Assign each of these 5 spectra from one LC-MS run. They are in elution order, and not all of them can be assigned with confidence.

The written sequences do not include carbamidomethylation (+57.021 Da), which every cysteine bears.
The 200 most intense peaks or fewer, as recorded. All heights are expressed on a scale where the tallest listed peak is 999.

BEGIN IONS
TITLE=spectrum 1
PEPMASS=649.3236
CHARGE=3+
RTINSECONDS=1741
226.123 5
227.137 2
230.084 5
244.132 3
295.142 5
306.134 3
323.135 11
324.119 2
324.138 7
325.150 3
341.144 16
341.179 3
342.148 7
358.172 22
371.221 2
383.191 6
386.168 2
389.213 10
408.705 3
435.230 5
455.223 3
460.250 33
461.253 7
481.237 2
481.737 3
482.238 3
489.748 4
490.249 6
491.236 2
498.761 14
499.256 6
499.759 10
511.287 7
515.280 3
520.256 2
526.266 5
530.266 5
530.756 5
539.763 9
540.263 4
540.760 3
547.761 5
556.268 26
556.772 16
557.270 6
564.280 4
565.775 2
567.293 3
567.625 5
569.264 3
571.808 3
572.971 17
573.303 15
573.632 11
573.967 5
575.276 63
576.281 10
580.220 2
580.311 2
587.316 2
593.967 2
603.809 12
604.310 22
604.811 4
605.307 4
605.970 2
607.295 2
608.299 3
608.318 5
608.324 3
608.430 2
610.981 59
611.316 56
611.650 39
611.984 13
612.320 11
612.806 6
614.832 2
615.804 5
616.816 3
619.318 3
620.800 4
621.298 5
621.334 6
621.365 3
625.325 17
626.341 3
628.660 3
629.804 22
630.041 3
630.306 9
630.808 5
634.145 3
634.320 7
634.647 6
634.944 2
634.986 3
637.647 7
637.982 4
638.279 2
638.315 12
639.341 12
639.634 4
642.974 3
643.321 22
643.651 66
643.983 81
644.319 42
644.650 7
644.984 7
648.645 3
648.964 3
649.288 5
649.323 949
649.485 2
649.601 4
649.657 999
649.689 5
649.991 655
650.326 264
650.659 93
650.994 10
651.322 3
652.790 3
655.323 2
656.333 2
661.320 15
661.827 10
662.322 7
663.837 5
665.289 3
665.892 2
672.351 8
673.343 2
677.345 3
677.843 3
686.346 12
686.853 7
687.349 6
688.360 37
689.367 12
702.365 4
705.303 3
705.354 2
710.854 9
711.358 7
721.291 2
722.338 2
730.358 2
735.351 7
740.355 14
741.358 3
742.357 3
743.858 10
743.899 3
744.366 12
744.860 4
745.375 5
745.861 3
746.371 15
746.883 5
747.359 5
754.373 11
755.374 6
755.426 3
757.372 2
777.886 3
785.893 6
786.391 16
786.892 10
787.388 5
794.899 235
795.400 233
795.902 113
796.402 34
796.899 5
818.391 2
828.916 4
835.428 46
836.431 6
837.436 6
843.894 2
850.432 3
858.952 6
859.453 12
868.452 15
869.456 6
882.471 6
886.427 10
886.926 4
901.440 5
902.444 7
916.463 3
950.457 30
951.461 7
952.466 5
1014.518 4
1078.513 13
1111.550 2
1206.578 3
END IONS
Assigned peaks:
389.213  y3 +VDR
460.250  y4 +A
575.276  y5 +D
688.360  y6 +L
835.428  y7 +F
950.457  y8 +D
1078.513  y9 +Q
539.763  y9^2+
603.809  y10^2+ +K
661.320  y11^2+ +D
710.854  y12^2+ +V
746.371  y13^2+ +A
794.899  y14^2+ +P
530.266  y14^3+
858.952  y15^2+ +K
572.971  y15^3+
916.463  y16^2+ +N[+0.9840]
358.172  b3 +NN[+0.9840]K
455.223  b4 +P
526.266  b5 +A
625.325  b6 +V
740.355  b7 +D
868.452  b8 +K
498.761  b9^2+ +Q
556.268  b10^2+ +D
629.804  b11^2+ +F
686.346  b12^2+ +L
743.858  b13^2+ +D
828.916  b15^2+ +AV
886.427  b16^2+ +D
530.756  y9-18^2+
785.893  y14-18^2+
786.391  y14-17^2+
341.144  b3-17
608.299  b6-17
722.338  b7-18
850.432  b8-18
489.748  b9-18^2+
490.249  b9-17^2+
547.761  b10-17^2+
620.800  b11-18^2+
621.298  b11-17^2+
677.345  b12-18^2+
735.351  b13-17^2+
643.321  prec-18^3+
643.651  prec-17^3+
649.323  prec^3+
341.179  internal N[+0.9840]KP
383.191  internal PAVD
511.287  internal PAVDK
639.341  internal PAVDKQ
342.148  b3-17 isotope
461.253  y4 isotope
540.263  y9^2+ isotope
540.760  y9^2+ 2nd isotope
556.772  b10^2+ isotope
557.270  b10^2+ 2nd isotope
573.303  y15^3+ isotope
576.281  y5 isotope
630.306  b11^2+ isotope
630.808  b11^2+ 2nd isotope
643.983  prec-17^3+ isotope
644.319  prec-17^3+ 2nd isotope
644.650  prec-17^3+ 3rd isotope
649.657  prec^3+ isotope
649.991  prec^3+ 2nd isotope
650.326  prec^3+ 3rd isotope
661.827  y11^2+ isotope
677.843  b12-18^2+ isotope
686.853  b12^2+ isotope
687.349  b12^2+ 2nd isotope
689.367  y6 isotope
711.358  y12^2+ isotope
741.358  b7 isotope
744.366  b13^2+ isotope
786.892  y14-17^2+ isotope
787.388  y14-17^2+ 2nd isotope
795.400  y14^2+ isotope
795.902  y14^2+ 2nd isotope
796.402  y14^2+ 3rd isotope
836.431  y7 isotope
837.436  y7 2nd isotope
859.453  y15^2+ isotope
869.456  b8 isotope
886.926  b16^2+ isotope
951.461  y8 isotope
952.466  y8 2nd isotope
Likeliest peptide: NN[+0.9840]KPAVDKQDFLDAVDR (confidence 75%); else N[+0.9840]NKPAVDKQDFLDAVDR (confidence 20%)
Precursor neutral mass: 1944.949 Da

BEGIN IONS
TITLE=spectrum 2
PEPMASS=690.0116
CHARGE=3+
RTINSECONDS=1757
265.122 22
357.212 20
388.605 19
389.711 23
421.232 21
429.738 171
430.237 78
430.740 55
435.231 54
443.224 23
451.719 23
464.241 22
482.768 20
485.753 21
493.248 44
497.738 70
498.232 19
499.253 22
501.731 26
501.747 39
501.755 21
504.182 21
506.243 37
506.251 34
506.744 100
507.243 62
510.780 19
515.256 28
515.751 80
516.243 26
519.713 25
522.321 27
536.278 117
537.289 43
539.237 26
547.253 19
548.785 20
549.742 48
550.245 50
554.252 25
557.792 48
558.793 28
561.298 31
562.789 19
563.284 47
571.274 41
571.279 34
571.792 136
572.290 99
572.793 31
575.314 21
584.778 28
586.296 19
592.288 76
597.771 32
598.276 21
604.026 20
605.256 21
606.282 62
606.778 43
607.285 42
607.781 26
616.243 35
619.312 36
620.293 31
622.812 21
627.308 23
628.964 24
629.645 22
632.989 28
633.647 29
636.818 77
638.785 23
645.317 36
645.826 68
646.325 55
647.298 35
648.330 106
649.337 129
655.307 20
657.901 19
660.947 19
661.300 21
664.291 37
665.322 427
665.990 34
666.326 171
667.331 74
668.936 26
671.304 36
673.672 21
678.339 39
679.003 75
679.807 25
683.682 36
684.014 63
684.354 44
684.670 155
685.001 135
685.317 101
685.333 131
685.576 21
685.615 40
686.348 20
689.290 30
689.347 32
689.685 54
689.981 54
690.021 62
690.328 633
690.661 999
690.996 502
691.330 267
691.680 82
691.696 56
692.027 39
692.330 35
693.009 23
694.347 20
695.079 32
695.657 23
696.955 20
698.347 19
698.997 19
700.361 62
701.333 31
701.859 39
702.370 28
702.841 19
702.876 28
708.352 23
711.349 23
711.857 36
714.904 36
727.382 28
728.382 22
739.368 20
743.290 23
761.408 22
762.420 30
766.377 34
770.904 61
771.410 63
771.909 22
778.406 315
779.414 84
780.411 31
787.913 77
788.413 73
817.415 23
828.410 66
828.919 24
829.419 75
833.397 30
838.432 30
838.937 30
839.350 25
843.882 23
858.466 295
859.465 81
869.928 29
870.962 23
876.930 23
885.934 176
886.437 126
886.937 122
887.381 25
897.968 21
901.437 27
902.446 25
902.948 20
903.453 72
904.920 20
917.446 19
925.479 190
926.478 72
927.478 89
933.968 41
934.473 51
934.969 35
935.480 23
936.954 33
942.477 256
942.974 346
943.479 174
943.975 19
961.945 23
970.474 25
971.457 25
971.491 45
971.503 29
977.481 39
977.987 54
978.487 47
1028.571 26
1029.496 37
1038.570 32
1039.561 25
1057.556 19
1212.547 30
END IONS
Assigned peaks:
435.231  y3 +PYR
536.278  y4 +T
665.322  y5 +E
778.406  y6 +I
389.711  y6^2+
925.479  y7 +F
1038.570  y8 +L
977.987  y16^2+
451.719  b8^2+
515.751  b9^2+ +Q
645.826  b11^2+ +LF
702.370  b12^2+ +I
817.415  b14^2+ +ET
510.780  y8-18^2+
575.314  y9-17^2+
506.744  b9-18^2+
563.284  b10-18^2+
636.818  b11-18^2+
684.014  prec-18^3+
690.021  prec^3+
507.243  b9-18^2+ isotope
646.325  b11^2+ isotope
666.326  y5 isotope
667.331  y5 2nd isotope
684.354  prec-18^3+ isotope
702.876  b12^2+ isotope
779.414  y6 isotope
780.411  y6 2nd isotope
926.478  y7 isotope
978.487  y16^2+ isotope
Likeliest peptide: LSQDKN[+0.9840]QSQLFIETPYR (confidence 30%); else LSQDKNQSQLFIETPYR isolated at M+1 (confidence 25%); else LSQDKNQSQ[+0.9840]LFIETPYR (confidence 25%); else LSQDKNQ[+0.9840]SQLFIETPYR (confidence 5%)
Precursor neutral mass: 2067.013 Da

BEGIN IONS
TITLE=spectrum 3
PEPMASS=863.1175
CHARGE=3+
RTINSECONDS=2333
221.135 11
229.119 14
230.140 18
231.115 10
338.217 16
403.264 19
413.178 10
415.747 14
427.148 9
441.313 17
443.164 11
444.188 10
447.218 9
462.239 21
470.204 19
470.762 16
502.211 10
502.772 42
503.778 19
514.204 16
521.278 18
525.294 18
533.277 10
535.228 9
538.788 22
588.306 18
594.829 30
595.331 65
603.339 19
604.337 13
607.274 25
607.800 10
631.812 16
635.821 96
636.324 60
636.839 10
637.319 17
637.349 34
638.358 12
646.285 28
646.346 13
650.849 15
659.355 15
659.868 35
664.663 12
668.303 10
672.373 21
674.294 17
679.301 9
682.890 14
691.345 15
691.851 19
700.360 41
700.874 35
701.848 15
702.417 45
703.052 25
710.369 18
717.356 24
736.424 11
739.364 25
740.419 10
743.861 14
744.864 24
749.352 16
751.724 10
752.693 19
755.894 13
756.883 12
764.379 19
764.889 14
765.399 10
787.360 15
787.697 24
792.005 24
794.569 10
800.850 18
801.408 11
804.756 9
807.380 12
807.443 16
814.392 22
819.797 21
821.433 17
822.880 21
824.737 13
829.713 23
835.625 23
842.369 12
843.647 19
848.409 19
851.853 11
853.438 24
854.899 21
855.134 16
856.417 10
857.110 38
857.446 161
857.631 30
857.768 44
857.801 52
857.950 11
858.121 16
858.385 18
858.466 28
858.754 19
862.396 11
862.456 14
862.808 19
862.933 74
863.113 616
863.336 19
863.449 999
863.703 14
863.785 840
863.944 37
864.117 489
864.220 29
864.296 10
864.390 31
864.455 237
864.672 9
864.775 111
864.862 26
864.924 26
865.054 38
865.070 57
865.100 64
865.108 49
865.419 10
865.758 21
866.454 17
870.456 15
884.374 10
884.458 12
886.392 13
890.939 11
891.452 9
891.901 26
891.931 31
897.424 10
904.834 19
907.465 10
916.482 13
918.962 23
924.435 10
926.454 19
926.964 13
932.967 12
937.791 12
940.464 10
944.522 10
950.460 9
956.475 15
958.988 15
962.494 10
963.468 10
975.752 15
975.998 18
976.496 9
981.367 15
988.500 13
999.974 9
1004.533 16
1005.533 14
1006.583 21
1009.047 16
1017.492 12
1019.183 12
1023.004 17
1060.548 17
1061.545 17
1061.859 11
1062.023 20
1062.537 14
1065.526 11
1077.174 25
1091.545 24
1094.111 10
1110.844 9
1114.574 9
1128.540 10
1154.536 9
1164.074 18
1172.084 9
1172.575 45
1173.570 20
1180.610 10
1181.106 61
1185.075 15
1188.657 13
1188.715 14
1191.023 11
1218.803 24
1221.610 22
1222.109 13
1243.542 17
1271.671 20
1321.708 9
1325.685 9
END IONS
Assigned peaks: nothing assigned
Likeliest peptide: not identified
Precursor neutral mass: 2586.331 Da

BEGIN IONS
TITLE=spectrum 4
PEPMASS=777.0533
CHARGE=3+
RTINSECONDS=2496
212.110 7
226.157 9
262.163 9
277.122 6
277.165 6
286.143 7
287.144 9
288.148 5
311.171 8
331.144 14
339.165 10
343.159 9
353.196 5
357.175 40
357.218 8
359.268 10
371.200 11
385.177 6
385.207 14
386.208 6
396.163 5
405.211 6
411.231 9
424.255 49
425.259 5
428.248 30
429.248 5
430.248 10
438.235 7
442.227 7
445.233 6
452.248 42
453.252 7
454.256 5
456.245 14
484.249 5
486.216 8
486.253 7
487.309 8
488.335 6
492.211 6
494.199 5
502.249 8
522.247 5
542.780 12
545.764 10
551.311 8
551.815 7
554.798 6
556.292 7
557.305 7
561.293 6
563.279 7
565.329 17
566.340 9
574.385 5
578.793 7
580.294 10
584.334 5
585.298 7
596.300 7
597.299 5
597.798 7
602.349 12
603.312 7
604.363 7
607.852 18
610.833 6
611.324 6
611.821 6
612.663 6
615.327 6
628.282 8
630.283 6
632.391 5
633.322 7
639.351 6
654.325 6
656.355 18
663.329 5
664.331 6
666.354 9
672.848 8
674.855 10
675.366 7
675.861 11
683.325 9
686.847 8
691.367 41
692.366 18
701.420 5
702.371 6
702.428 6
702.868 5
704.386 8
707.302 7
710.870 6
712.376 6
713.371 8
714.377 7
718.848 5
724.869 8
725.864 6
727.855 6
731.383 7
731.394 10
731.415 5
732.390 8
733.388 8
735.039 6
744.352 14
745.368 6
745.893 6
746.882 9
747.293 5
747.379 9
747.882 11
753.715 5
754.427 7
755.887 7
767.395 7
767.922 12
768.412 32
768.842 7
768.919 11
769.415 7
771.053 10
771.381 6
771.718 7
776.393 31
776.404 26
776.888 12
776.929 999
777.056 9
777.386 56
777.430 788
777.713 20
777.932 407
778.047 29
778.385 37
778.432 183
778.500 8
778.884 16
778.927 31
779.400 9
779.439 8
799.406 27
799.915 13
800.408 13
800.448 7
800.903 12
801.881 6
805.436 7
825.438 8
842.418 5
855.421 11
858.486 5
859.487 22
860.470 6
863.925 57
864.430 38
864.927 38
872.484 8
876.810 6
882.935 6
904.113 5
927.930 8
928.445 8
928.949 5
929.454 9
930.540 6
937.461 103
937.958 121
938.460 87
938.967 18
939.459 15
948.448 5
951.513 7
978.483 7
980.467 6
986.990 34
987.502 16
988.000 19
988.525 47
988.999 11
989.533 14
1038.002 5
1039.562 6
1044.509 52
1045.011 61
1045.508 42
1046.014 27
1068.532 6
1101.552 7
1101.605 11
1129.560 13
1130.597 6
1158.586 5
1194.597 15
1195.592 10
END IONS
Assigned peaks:
371.200  y3 +HSK
502.249  y4 +M
615.327  y5 +L
578.793  y10^2+
691.367  y12^2+ +PK
755.887  y13^2+ +E
799.406  y14^2+ +S
863.925  y15^2+ +E
937.461  y16^2+ +F
986.990  y17^2+ +V
1044.509  y18^2+ +D
1129.560  y20^2+ +GL
357.175  b4
456.245  b5 +V
603.312  b6 +F
353.196  y3-18
746.882  y13-18^2+
747.379  y13-17^2+
855.421  y15-17^2+
928.445  y16-18^2+
978.483  y17-17^2+
339.165  b4-18
438.235  b5-18
585.298  b6-18
428.248  a5
771.053  prec-18^3+
777.056  prec^3+
385.207  internal GLDV
442.227  internal SEPK
452.248  internal EPKP
654.325  internal PKPEMA
386.208  internal GLDV isotope
429.248  a5 isotope
453.252  internal EPKP isotope
747.882  y13-17^2+ isotope
771.381  prec-18^3+ isotope
771.718  prec-18^3+ 2nd isotope
799.915  y14^2+ isotope
864.430  y15^2+ isotope
864.927  y15^2+ 2nd isotope
928.949  y16-18^2+ isotope
929.454  y16-18^2+ 2nd isotope
937.958  y16^2+ isotope
938.460  y16^2+ 2nd isotope
938.967  y16^2+ 3rd isotope
1045.011  y18^2+ isotope
1045.508  y18^2+ 2nd isotope
1046.014  y18^2+ 3rd isotope
Likeliest peptide: AGLDVFESEPKPEMAILMHSK (confidence 99%)
Bond coverage: 12 of 20 | Precursor neutral mass: 2328.138 Da | Order taken from the database: G2-L3, P10-K11, P12-I16, H19-K21

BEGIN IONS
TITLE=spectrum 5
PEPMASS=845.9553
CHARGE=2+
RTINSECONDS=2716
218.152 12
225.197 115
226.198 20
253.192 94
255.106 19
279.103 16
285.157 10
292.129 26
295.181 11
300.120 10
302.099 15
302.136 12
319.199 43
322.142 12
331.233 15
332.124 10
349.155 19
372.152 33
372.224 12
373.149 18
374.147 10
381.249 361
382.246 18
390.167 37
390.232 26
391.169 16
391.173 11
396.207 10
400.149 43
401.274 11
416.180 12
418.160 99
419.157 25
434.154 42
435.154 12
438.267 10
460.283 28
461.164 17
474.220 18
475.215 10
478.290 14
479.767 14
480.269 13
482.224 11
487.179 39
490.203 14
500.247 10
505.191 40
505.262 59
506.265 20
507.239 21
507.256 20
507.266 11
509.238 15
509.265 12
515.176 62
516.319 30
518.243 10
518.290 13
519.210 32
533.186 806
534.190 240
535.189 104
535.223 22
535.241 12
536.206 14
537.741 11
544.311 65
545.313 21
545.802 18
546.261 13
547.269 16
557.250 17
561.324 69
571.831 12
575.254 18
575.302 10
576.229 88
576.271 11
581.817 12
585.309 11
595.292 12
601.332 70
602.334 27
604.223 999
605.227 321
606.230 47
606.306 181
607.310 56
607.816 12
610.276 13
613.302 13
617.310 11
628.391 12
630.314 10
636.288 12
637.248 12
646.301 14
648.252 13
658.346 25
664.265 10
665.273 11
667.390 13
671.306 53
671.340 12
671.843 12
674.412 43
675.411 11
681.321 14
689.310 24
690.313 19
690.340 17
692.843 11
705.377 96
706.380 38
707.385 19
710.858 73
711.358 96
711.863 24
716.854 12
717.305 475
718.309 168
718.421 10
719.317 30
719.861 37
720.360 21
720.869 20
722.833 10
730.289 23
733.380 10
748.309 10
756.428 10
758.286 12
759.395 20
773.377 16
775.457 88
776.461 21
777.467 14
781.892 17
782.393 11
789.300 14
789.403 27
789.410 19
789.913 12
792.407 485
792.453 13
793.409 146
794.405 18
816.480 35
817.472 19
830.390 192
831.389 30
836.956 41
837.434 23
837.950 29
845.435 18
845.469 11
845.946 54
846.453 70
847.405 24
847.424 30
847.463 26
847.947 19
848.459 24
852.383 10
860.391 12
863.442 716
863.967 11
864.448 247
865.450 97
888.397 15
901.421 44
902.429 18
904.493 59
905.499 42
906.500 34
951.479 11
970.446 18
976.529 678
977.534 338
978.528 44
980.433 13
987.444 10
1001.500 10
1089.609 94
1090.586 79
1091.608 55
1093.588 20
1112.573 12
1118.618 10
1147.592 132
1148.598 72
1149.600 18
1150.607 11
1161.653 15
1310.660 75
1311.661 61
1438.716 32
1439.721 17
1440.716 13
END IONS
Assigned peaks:
331.233  y3 +ALK
460.283  y4 +E
561.324  y5 +T
674.412  y6 +I
775.457  y7 +T
904.493  y8 +E
1090.586  y9 +W
1147.592  y10 +G
1310.660  y11 +Y
1438.716  y12 +Q
719.861  y12^2+
253.192  b2 +[+26.0157]-LI
381.249  b3 +Q
544.311  b4 +Y
601.332  b5 +G
710.858  y12-18^2+
711.358  y12-17^2+
1112.573  b9-18
225.197  a2
516.319  a4
836.956  prec-18^2+
837.434  prec-17^2+
545.313  b4 isotope
602.334  b5 isotope
675.411  y6 isotope
711.863  y12-17^2+ isotope
720.360  y12^2+ isotope
776.461  y7 isotope
777.467  y7 2nd isotope
905.499  y8 isotope
906.500  y8 2nd isotope
1148.598  y10 isotope
1149.600  y10 2nd isotope
1150.607  y10 3rd isotope
1311.661  y11 isotope
1439.721  y12 isotope
1440.716  y12 2nd isotope
Likeliest peptide: [+26.0157]-LIQYGWETITEALK (confidence 90%)
Bond coverage: 10 of 13 | Precursor neutral mass: 1689.896 Da | Order taken from the database: L1-I2, A12-K14

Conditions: Source species: Flavobacterium sp. F52. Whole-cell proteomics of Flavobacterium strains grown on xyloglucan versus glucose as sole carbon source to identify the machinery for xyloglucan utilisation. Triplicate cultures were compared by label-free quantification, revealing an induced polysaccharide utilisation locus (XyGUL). Recorded for this sample: strain: DSM2064 (UW101); material: whole cells; medium: minimal A medium with glucose. Digested with trypsin. The instrument was Orbitrap Fusion.